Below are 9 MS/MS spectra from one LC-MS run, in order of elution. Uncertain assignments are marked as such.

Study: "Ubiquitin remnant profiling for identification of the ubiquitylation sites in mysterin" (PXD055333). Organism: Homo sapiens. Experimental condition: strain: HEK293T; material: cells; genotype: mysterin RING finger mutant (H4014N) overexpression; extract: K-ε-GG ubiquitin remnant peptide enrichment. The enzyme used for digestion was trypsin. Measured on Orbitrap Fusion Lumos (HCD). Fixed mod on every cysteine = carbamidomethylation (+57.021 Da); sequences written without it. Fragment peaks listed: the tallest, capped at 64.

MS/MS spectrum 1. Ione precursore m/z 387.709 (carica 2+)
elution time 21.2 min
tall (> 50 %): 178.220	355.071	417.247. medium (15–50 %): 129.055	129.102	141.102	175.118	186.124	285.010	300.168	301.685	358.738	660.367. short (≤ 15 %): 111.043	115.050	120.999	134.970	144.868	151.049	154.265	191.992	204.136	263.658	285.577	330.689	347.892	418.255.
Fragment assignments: none made
Best match: none found

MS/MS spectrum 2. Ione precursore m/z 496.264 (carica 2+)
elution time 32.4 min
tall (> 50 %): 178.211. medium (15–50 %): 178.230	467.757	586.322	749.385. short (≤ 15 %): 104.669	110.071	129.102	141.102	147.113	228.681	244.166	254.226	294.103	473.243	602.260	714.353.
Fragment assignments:
- 147.113: y1 +K
- 244.166: y2 +P
- 586.322: y5 +IDN
- 749.385: y6 +Y
- 129.102: y1-18
Best match: K(gg)YIDNPK [0.98]
Formula: C44H70N12O14 | Explained intensity: 27% | Bond coverage: 4 of 6 | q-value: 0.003 | Protein's organism: Homo sapiens

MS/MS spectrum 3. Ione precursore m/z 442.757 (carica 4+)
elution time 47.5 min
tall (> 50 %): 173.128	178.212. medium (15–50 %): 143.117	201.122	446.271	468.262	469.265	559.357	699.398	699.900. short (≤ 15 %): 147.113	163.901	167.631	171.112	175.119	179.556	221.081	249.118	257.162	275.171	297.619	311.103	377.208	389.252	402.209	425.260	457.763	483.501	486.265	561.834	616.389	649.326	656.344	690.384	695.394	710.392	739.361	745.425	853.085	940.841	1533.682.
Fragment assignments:
- 147.113: y1 +K
- 275.171: y2 +Q
- 616.389: y4 +K(gg)V
- 745.425: y5 +E
- 699.398: y11(2+)
- 201.122: b2 +SL
- 257.162: y2-18
- 690.384: y11-18(2+)
- 173.128: a2
- 699.900: y11(2+) isotope
Best match: SLAVQRPASLEK(gg)VQK [0.90]
Formula: C76H134N24O24 | Explained intensity: 36% | Bond coverage: 6 of 14 | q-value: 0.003 | Protein's organism: Homo sapiens

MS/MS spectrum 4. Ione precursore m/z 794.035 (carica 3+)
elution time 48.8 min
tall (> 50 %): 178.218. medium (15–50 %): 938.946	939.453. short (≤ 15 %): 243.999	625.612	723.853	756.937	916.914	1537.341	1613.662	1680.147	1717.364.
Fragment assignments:
- 723.853: y11(2+)
- 938.946: y15(2+)
- 939.453: y15(2+) isotope
Best match: (pyro)-QFSSASSQQGQEEKEEDLK(gg)K [0.30]; (pyro)-QFSSASSQQGQEEK(gg)EEDLKK [0.25]

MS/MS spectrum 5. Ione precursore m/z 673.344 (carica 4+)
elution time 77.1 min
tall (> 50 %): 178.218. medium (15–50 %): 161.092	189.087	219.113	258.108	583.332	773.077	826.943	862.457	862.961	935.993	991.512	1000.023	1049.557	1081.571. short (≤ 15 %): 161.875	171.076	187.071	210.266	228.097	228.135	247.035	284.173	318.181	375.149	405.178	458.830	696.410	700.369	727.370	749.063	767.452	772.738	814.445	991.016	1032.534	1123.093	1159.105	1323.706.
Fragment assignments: none made
Best match: none found

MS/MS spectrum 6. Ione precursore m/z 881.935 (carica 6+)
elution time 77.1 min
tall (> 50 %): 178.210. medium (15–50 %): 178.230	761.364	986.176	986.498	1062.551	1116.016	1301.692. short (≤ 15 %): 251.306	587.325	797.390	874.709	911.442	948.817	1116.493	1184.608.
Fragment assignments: none made
Best match: unidentified

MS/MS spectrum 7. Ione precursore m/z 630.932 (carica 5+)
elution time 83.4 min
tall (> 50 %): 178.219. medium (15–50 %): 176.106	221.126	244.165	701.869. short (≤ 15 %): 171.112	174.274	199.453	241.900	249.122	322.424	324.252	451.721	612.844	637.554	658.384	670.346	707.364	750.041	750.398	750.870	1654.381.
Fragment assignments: none made
Best match: unknown

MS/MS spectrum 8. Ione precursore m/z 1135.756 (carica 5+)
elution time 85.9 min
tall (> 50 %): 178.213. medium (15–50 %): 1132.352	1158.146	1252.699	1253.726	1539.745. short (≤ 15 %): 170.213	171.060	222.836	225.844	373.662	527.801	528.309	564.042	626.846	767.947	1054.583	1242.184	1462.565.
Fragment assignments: none made
Best match: unknown

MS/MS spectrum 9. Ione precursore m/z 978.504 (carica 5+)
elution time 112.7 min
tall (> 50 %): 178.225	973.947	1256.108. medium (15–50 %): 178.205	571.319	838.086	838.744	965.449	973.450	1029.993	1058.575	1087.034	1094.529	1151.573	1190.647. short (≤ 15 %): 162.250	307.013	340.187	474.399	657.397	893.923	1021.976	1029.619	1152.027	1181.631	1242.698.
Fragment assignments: none made
Best match: no confident match